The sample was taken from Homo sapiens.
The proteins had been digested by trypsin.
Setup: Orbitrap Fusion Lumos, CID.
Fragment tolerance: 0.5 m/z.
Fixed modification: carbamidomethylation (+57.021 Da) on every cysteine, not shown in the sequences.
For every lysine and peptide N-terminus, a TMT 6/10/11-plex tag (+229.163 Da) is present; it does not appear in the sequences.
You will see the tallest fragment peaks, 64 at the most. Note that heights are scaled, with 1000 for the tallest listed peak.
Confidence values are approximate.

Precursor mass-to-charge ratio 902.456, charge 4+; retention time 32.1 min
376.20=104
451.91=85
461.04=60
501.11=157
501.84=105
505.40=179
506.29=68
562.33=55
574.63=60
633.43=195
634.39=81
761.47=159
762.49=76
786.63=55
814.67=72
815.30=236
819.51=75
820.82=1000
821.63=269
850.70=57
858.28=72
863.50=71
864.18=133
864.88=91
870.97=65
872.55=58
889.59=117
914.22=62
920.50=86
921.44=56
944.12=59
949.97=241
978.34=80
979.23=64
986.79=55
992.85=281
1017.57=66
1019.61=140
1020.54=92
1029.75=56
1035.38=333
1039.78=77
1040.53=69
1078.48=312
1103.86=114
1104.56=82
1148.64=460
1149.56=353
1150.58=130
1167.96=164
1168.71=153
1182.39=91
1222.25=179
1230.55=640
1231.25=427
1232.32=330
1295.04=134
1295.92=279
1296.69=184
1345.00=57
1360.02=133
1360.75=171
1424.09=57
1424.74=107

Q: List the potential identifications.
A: ATCQETVEPPQTLHQQQQQQQQQQEK - confident, 99%

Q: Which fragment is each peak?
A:
y1	376.20
y2	505.40
y2 M+1	506.29
b3	562.33
y3	633.43
y3 M+1	634.39
y4	761.47
y4 M+1	762.49
b5	819.51
y18(3+)	820.82
y5-NH3	872.55
y5	889.59
b6	920.50
b6 M+1	921.44
y6	1017.57
b7	1019.61
b7 M+1	1020.54
b16(2+)	1039.78
b17(2+)	1103.86
b8	1148.64
b8 M+1	1149.56
b18(2+)	1167.96
y18(2+)	1230.55
y19(2+)	1295.04
b20(2+)	1295.92
b21(2+)	1360.02

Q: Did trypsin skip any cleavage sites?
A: No.

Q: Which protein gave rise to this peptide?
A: mRNA-decapping enzyme 1B (DCP1B, Q8IZD4), residues 238 to 263.

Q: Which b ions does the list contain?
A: b3, b5, b6, b7, b8, b16, b17, b18, b20 and b21.

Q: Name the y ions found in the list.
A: y1, y2, y3, y4, y5, y6, y18 and y19.